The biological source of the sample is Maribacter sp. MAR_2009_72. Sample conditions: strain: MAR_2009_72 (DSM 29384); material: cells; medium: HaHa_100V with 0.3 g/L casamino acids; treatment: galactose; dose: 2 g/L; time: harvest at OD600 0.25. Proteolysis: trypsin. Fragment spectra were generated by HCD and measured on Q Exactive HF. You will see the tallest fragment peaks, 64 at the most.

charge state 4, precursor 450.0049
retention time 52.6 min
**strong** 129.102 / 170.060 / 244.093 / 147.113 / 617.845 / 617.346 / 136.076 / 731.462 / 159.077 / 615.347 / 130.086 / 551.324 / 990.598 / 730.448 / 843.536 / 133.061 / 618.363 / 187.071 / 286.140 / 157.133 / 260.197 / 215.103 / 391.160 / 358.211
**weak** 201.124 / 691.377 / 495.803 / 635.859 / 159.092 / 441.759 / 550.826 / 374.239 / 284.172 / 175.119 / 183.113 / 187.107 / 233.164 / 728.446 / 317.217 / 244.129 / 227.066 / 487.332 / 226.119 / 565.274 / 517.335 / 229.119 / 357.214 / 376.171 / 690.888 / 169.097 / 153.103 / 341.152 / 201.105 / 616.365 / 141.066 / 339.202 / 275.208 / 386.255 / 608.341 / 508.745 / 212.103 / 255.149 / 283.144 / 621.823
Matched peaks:
ion	m/z
y1 +K	147.113
y2 +K	275.208
y6	728.446
y11++	635.859
b2 +VD	215.103
b3 +A	286.140
y1-H2O	129.102
y1-NH3	130.086
y12-H2O++	690.888
y12-NH3++	691.377
a2	187.107
W immonium	159.092
Top candidate: VDALQGQ[Deamidated]IDKLPGWKK
Match probability: 60%
Other candidates: VDALQGQIDKLPGWKK with an M+1 precursor (10%)
Neutral mass: 1795.990 Da